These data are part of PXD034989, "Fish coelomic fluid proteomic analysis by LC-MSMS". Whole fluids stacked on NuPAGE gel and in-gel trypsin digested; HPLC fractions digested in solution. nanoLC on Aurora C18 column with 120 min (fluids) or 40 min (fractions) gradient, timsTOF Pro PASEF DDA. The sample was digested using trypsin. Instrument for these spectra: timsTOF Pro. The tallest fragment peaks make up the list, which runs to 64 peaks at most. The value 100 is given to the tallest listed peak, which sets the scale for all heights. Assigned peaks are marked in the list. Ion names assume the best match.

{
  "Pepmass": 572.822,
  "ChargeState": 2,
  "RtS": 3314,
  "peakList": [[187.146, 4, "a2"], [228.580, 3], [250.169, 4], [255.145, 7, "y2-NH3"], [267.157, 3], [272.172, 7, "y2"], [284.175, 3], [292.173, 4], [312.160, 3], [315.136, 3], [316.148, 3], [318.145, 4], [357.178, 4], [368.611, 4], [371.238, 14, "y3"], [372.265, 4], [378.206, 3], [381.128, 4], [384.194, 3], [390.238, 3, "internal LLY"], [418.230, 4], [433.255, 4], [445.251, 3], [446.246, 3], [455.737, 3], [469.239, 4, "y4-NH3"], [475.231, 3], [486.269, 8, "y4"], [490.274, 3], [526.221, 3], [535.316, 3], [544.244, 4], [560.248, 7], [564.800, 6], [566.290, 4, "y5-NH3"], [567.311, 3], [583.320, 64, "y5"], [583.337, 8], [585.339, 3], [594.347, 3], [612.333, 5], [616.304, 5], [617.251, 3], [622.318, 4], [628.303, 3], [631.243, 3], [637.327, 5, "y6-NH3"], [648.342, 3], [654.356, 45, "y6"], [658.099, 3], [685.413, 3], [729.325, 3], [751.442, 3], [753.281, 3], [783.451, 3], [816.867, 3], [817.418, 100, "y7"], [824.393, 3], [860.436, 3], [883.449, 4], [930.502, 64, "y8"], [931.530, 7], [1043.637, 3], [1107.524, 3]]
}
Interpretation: TLLYAPDVPR - 99%
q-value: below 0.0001
Observed mass: 1143.629 Da
Stretches of unproven order: T1-L2, P9-R10